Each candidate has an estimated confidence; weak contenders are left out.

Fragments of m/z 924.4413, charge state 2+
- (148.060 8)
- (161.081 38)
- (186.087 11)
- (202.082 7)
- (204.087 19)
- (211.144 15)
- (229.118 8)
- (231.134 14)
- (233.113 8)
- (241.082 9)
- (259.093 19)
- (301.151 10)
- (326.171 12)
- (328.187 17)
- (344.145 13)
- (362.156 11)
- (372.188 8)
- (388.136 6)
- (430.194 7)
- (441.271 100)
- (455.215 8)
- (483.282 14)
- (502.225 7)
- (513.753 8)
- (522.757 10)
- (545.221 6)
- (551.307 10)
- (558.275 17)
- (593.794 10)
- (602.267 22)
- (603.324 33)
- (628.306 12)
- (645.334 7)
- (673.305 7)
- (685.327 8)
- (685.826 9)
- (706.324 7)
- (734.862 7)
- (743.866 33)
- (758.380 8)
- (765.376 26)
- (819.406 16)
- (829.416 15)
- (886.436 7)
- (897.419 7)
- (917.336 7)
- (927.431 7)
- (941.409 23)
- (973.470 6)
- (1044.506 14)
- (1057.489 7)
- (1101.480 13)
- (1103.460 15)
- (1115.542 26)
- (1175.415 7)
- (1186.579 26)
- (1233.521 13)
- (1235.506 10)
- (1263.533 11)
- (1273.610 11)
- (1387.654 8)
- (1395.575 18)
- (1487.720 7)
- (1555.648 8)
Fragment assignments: y2 +DV 233.113 | y3 +E 362.156 | b2 +NA 186.087 | b6 502.225 | b8 +KQ 758.380 | b9 +A 829.416 | b10 +G 886.436 | b11 +S 973.470 | b12 +A 1044.506 | b12 2+ 522.757 | b13 +A 1115.542 | b13 2+ 558.275 | b14 +A 1186.579 | b14 2+ 593.794 | b15 +S 1273.610 | b16 +N 1387.654 | b17 2+ +V 743.866 | y3-H2O 344.145 | b12-H2O 2+ 513.753 | b15-H2O 2+ 628.306 | b16-H2O 2+ 685.327 | b17-H2O 2+ 734.862 | int. SNV 301.151 | int. ASNV 372.188 | int. SNVE 430.194 | b16-H2O 2+ isotope 685.826
Plausible peptides:
1. NAGSTAKQAGSAAASNVEDV [99%]
Modified residues: none | Calculated monoisotopic mass: 1846.8657 Da | Precursor mass error: +1.3 ppm | Bond coverage: 13 of 19 | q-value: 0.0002 | Protein's organism: Physcomitrium patens | Observed mass: 1846.868 Da

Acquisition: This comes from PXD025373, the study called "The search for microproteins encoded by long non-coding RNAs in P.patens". This one is from Physcomitrium patens. Peptidomic mass spectrometry of the moss Physcomitrella patens was used to validate translation of small open reading frames predicted in long non-coding RNAs. Sample details: material: gametophore; extract: endogenous peptides. Protease: none. Mass spectrometer Q Exactive HF, fragmentation HCD.